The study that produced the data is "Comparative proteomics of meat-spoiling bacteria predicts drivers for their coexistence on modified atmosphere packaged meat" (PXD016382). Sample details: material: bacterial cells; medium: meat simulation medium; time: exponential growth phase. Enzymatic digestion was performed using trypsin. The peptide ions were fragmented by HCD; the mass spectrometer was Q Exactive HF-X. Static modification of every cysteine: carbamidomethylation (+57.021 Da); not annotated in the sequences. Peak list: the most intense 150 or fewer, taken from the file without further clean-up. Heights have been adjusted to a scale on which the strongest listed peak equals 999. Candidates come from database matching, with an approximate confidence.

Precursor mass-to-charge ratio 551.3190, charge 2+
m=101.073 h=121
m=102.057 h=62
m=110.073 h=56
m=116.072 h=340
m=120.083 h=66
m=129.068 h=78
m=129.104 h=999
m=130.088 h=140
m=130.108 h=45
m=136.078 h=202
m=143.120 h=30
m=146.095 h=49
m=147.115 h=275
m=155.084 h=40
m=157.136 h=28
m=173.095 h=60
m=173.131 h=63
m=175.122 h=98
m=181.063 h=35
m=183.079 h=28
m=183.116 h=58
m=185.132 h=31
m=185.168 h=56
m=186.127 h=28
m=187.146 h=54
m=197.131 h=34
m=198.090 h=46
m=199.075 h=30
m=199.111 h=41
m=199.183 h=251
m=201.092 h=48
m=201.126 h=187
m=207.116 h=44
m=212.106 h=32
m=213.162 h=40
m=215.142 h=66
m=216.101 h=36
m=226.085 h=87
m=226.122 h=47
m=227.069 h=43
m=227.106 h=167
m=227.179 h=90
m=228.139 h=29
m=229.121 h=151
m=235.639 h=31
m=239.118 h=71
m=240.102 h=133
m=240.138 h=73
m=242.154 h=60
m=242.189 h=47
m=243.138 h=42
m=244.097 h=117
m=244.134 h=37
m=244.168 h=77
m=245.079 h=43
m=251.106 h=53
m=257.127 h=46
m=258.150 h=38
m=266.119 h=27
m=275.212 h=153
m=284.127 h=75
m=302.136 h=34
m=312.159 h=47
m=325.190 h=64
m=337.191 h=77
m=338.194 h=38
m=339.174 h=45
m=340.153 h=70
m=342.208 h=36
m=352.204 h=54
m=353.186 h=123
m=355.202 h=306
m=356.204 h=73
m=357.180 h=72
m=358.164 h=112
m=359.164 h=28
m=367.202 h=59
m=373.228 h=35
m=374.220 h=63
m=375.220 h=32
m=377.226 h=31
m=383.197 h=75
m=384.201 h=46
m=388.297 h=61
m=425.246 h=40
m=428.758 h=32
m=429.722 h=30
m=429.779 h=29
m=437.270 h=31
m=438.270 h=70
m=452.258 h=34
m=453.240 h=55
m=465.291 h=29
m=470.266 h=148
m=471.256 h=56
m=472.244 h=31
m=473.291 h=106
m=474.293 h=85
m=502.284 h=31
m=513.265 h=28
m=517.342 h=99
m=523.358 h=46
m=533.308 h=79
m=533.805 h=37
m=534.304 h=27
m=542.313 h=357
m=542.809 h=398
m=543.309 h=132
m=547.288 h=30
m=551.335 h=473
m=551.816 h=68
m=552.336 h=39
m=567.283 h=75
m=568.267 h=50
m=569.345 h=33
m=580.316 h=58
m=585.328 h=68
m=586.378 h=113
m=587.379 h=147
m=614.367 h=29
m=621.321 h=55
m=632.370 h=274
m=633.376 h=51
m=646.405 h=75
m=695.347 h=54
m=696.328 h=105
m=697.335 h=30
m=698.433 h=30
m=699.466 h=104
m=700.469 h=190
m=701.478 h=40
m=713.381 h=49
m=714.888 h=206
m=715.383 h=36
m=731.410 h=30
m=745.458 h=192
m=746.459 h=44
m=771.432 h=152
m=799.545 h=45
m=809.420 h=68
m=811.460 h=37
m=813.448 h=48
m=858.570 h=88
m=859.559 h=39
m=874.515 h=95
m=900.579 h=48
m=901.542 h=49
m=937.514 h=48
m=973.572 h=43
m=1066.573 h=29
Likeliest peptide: QDLLDEIKK
How sure: very strong
Monoisotopic mass: 1100.6077 Da
Backbone bonds with an ion: 8 of 8
Stretches of unproven order: none
Annotated peaks: 101.07 a1 | 102.06 Imm-E | 129.10 y1-H2O | 130.09 y1-NH3 | 130.11 y1-H2O isotope | 147.12 y1 | 216.10 a2 | 226.09 b2-H2O | 227.07 b2-NH3 | 244.10 b2 | 275.21 y2 | 339.17 b3-H2O | 340.15 b3-NH3 | 342.21 internal DLL | 357.18 b3 | 358.16 internal LDE | 359.16 internal LDE isotope | 373.23 y6 2+ | 388.30 y3 | 429.78 y7 2+ | 452.26 b4-H2O | 453.24 b4-NH3 | 470.27 b4 | 517.34 y4 | 542.31 precursor-H2O 2+ | 542.81 precursor-NH3 2+ | 543.31 precursor-NH3 2+ isotope | 567.28 b5-H2O | 568.27 b5-NH3 | 632.37 y5 | 633.38 y5 isotope | 696.33 b6-H2O | 697.34 b6-H2O isotope | 745.46 y6 | 746.46 y6 isotope | 809.42 b7-H2O | 937.51 b8-H2O | 973.57 y8
Looks chimeric with: EATVLIVAQR/2 at m/z 550.33, with 175.12 y1 | 201.09 b2 | 374.22 y3 | 473.29 y4 | 586.38 y5 | 699.47 y6